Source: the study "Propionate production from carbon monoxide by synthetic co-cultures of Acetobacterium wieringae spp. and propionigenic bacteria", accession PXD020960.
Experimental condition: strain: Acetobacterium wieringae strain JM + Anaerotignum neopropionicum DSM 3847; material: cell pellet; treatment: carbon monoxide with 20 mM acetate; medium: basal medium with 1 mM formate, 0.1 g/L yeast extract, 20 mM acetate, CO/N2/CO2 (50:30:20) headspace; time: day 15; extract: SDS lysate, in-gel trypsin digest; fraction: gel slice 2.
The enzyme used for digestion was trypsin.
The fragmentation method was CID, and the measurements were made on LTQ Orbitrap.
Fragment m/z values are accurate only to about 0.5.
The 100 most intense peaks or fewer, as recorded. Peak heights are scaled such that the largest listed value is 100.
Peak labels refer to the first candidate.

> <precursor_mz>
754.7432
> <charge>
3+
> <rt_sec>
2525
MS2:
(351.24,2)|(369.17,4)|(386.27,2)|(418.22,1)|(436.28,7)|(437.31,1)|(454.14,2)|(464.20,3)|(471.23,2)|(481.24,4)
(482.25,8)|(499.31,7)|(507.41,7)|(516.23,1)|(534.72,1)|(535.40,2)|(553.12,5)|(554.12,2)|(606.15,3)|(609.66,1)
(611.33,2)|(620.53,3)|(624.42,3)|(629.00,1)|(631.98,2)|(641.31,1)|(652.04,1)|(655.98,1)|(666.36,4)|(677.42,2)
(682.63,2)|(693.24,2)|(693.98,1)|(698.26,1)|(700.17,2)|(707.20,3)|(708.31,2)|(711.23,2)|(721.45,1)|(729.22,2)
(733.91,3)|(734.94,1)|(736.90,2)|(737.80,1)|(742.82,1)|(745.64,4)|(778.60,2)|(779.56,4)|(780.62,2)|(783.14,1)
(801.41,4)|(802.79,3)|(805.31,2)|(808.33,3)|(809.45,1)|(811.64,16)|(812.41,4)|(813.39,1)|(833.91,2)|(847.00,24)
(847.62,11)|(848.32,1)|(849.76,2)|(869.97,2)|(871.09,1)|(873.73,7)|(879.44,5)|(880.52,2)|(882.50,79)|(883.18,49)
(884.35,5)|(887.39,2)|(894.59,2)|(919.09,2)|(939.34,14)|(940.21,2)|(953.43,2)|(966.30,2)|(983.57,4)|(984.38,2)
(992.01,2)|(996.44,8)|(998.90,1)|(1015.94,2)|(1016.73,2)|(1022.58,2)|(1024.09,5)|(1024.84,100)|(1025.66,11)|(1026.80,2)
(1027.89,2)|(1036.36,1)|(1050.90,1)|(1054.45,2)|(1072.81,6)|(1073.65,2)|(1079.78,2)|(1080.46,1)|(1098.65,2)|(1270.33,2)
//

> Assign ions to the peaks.
m/z 666.36: y6
m/z 779.56: y7 +L
m/z 1022.58: y9 +QD
m/z 811.64: y15^2+
m/z 847.00: y16^2+ +A
m/z 882.50: y17^2+ +A
m/z 939.34: y18^2+ +I
m/z 1024.84: y20^2+ +GN
m/z 386.27: b4
m/z 499.31: b5 +I
m/z 369.17: b4-17
m/z 481.24: b5-18
m/z 482.25: b5-17
m/z 996.44: y19^2+ or b11-18
m/z 780.62: y7 13C

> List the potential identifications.
TLGNIAASGTQIIQDLGPEHVK, secure

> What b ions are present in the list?
b4 and b5.